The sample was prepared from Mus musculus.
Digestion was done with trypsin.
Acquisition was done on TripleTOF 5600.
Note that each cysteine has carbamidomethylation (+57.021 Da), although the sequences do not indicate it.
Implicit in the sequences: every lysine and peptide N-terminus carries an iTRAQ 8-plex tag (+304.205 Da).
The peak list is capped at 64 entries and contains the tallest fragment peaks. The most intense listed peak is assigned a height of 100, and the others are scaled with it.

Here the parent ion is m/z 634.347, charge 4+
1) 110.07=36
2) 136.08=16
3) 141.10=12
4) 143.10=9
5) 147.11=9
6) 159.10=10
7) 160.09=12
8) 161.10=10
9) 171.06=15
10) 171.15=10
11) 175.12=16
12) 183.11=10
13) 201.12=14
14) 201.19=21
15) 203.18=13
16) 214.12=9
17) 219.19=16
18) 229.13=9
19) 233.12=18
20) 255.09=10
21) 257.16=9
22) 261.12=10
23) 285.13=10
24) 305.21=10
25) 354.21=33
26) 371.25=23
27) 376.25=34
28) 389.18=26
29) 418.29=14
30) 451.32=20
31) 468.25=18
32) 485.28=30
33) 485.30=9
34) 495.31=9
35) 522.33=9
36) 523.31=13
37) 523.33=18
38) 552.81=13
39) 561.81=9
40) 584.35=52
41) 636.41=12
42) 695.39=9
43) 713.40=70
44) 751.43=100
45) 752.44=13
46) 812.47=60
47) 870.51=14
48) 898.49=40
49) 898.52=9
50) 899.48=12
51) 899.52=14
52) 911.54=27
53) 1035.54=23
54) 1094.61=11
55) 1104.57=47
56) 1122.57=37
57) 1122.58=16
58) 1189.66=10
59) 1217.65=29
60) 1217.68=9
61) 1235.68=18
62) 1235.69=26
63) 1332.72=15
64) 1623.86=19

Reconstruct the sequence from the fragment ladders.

A neutral mass of 2533.359 Da follows from the precursor at m/z 634.347 with charge 4+.

y fragments, read from the C-terminus, starting with one water and one proton (19.018):
y1 175.12: +156.10 = R
y3 371.25: +196.13 = a gap consistent with P + V
y4 485.28: +114.03 = N
y5 584.35: +99.07 = V
y6 713.40: +129.05 = E
y7 812.47: +99.07 = V
y8 911.54: +99.07 = V
Interval from the last y ion to the full peptide (MH+): 1622.83 = a gap, left open

b series, read from the N-terminus, starting from a proton (1.007):
b1 376.25: +375.24 = A with the terminal +304.21
b2 523.31: +147.06 = F
b4 751.43: +228.12 = a gap consistent with D + L/I, or E + V
b5 898.49: +147.06 = F
b6 1035.54: +137.05 = H
b7 1122.58: +87.04 = S
b8 1235.68: +113.10 = L/I
b9 1332.72: +97.04 = P
b11 1623.86: +291.14 = a gap consistent with Q + Y

Partial sequence: AF[gap 228.12]FHSLP[gap 291.14]VVEVN[gap 196.13]R. Read L as L or I.

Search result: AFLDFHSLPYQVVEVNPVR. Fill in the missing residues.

228.12 Da is LD, whose residues add up to 228.111.
291.14 Da is YQ, whose residues add up to 291.122.
196.13 Da is PV, whose residues add up to 196.121.
The peptide's calculated mass is 2533.364 Da.

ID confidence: secure, 99%
Matched peaks:
- 110.07: immonium H
- 136.08: immonium Y
- 175.12: y1
- 183.11: SL-H2O internal
- 201.12: SL internal
- 214.12: VN internal
- 257.16: y2-NH3
- 261.12: PY internal
- 354.21: y3-NH3
- 371.25: y3
- 376.25: b1
- 389.18: PYQ internal
- 468.25: y4-NH3
- 485.28: y4
- 523.31: b2
- 584.35: y5
- 695.39: y6-H2O
- 713.40: y6
- 751.43: b4
- 812.47: y7
- 870.51: a5
- 898.49: b5
- 911.54: y8
- 1035.54: b6
- 1104.57: b7-H2O
- 1122.58: b7
- 1217.65: b8-H2O
- 1235.68: b8
- 1332.72: b9
- 1623.86: b11